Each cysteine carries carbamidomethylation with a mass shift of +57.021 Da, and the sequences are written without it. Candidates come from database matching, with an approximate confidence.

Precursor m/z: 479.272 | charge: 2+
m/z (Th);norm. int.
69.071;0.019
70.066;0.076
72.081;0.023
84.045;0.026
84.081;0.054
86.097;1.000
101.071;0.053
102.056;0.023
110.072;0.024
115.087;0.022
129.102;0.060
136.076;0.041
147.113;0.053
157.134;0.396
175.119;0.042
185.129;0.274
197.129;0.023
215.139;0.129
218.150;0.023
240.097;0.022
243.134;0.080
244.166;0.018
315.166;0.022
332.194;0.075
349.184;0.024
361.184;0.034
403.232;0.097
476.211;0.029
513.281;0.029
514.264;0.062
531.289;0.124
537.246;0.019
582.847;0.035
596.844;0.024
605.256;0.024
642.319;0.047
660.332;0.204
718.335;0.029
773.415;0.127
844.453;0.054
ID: LAIEQANAK, probability 99%
Monoisotopic mass: 956.5291 Da | Backbone bonds with an ion: 8 of 8 | Observed mass: 956.529 Da | Order taken from the database: none
Peak labels: immonium E-H2O = 84.045, immonium K-NH3 = 84.081, immonium L/I = 86.097, immonium Q = 101.071, immonium E = 102.056, y(1)-H2O = 129.102, y(1) = 147.113, a(2) = 157.134, b(2) = 185.129, IE-CO internal = 215.139, y(2) = 218.150, IE internal = 243.134, y(3)-NH3 = 315.166, y(3) = 332.194, y(4) = 403.232, y(5)-NH3 = 514.264, y(5) = 531.289, y(6)-H2O = 642.319, y(6) = 660.332, y(7) = 773.415, y(8) = 844.453

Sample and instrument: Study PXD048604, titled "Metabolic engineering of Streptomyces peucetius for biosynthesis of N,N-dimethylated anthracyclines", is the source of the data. Source organism: Streptomyces peucetius subsp. caesius. Digestion: trypsin. The measurements used Q Exactive HF as the mass spectrometer and HCD for fragmentation.